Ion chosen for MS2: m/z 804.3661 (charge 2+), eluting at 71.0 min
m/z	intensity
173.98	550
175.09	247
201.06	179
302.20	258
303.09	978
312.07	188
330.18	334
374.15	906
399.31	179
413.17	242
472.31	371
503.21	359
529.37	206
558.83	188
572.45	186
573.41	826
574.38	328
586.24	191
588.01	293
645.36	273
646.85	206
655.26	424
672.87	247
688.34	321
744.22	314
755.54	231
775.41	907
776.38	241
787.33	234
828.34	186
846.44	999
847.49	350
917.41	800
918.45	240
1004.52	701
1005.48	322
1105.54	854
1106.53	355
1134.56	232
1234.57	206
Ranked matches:
1) (+42.01)-MEAETSAASDTPVTR (0.99)
PTMs: acetylation on the N-terminus; Chemical formula: C64H106N18O28S; Monoisotopic mass: 1606.7145 Da; Error: +2.0 ppm; Explained intensity: 72%; Bond coverage: 12 of 14; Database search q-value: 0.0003; Protein's organism: Solanum lycopersicum; Neutral mass: 1606.718 Da; Order not shown by the fragments: P12-T14
What each peak is: 173.98: b1, 175.09: y1, 303.09: b2, 374.15: b3, 472.31: y4, 503.21: b4, 573.41: y5, 574.38: y5 isotope, 586.24: b5-H2O, 688.34: y6, 775.41: y7, 776.38: y7 isotope, 828.34: y8-H2O, 846.44: y8, 847.49: y8 isotope, 917.41: y9, 918.45: y9 isotope, 1004.52: y10, 1005.48: y10 isotope, 1105.54: y11, 1106.53: y11 isotope, 1234.57: y12

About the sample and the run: Material from Solanum lycopersicum was analysed. Plastoglobules were isolated from chloroplasts of mature green tomato fruit and chromoplasts of ripe red fruit. Their proteomes were compared to test whether chromoplast plastoglobules act as a carotenoid biosynthesis platform. Two independent biological replicates were analysed per plastid type. Sample details: strain: Micro-Tom; material: fruit plastoglobules. Enzymatic digestion was performed using trypsin. The instrument used was Orbitrap Exploris 480. The fragment scans are low resolution (about ±0.5 m/z).